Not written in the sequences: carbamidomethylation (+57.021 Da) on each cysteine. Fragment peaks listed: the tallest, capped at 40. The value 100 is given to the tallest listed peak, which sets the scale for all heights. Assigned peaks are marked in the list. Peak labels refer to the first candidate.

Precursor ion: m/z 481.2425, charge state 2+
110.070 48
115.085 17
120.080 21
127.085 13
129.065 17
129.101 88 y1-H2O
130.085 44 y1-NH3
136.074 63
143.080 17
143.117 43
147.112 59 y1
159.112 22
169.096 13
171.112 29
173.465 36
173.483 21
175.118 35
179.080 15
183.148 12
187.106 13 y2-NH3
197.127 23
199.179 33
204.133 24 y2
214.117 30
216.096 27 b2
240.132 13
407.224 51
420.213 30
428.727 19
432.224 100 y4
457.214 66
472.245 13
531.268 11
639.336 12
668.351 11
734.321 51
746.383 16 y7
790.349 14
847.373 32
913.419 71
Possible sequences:
1) TNNSIPMGK, 99%
Formula: C39H68N12O14S; Precursor mass error: +0.6 ppm; Matched intensity: 29%; Taxon: Labeo rohita; Order taken from the database: T1-N2, N3-I5, P6-M7

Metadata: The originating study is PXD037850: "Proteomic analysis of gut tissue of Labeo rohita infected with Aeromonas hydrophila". Sample origin: Labeo rohita. Experimental condition: material: intestine tissue; treatment: vehicle (PBS injection); time: 48 hours post infection. Proteins were cut into peptides with trypsin. The instrument was Orbitrap Fusion, and the fragmentation method was HCD.